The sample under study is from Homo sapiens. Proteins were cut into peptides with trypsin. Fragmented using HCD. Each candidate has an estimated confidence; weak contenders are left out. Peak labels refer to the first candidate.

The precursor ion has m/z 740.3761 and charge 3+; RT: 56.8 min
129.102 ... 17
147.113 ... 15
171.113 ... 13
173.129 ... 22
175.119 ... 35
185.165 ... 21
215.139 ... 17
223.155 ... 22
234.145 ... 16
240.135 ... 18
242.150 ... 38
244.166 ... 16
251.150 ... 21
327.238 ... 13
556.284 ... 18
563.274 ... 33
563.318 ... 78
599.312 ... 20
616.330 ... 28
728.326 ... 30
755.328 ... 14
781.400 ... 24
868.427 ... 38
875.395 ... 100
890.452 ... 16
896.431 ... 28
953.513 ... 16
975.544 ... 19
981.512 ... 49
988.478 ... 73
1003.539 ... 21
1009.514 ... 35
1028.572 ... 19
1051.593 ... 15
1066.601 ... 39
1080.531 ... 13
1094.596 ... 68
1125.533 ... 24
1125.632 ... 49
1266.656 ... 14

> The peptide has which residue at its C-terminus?
R, arginine.

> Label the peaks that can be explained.
y(1) at 175.12 | y(5) at 728.33 | y(6) at 875.40 | y(7) at 988.48 | y(8) at 1125.53 | y(8)²⁺ at 563.27 | b(4) at 556.28 | b(7) at 868.43 | b(8) at 981.51 | b(9) at 1094.60 | b(10)²⁺ at 616.33 | b(14)²⁺ at 890.45 | a(8) at 953.51 | a(9) at 1066.60 | LH-CO internal at 223.16 | QL internal at 242.15 | LH internal at 251.15

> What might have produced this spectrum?
- [Carbamyl]-DQLRPSQLLHLFC[Carbamidomethyl]QQHR, high

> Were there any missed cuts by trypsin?
None.

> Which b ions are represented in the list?
b4, b7, b8, b9, b10 and b14.